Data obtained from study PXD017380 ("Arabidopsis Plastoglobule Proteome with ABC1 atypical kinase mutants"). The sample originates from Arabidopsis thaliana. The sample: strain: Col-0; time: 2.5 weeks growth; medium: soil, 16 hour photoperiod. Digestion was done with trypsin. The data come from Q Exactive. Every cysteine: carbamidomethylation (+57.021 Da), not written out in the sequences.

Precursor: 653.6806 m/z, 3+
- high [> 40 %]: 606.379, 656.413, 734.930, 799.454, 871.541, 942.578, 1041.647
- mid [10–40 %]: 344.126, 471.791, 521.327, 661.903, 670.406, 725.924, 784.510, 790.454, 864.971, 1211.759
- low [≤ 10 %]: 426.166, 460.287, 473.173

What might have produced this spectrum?
ETMEEQGLVASKPVAITR (confidence 0.99)

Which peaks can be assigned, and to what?
344.13 b3-H2O, 460.29 y4, 471.79 y9^2+, 473.17 b4-H2O, 521.33 y10^2+, 606.38 y12^2+, 656.41 y6, 661.90 y13-NH3^2+, 670.41 y13^2+, 725.92 y14-H2O^2+, 734.93 y14^2+, 784.51 y7, 790.45 y15-H2O^2+, 799.45 y15^2+, 864.97 y16^2+, 871.54 y8, 942.58 y9, 1041.65 y10, 1211.76 y12